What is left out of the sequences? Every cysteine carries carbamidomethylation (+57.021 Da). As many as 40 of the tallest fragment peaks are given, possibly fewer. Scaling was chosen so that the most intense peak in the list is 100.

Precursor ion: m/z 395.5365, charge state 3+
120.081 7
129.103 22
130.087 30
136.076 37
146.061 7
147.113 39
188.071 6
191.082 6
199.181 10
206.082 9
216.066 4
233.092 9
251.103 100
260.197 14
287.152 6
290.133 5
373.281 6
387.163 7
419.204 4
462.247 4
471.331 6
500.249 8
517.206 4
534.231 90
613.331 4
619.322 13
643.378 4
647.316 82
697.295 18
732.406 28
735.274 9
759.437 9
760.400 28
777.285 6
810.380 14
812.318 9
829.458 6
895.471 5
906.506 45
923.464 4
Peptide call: DYFRDDLIK (very strong)
Molecular formula: C54H81N13O17 | Order taken from the database: D1-Y2, R4-D5
Annotated peaks: 120.081 -> F immonium, 129.103 -> y1-H2O+, 130.087 -> y1-NH3+, 136.076 -> Y immonium, 147.113 -> y1+, 251.103 -> a2+, 260.197 -> y2+, 373.281 -> y3+, 387.163 -> internal-RDD, 419.204 -> internal-FRD, 500.249 -> internal-RDDL, 534.231 -> internal-FRDD, 697.295 -> b5+, 759.437 -> y6+, 812.318 -> b6+, 906.506 -> y7+

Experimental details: Species in the dataset: Spodoptera frugiperda and Trichoplusia ni. Sample conditions: strain: High Five; material: cells; extract: tryptic peptides, high pH reversed-phase prefractionated; method: MaxQuant Andromeda peak list, HCD FTMS. Proteins were proteolysed with trypsin. Note that fragments of known charge are reported as if singly charged.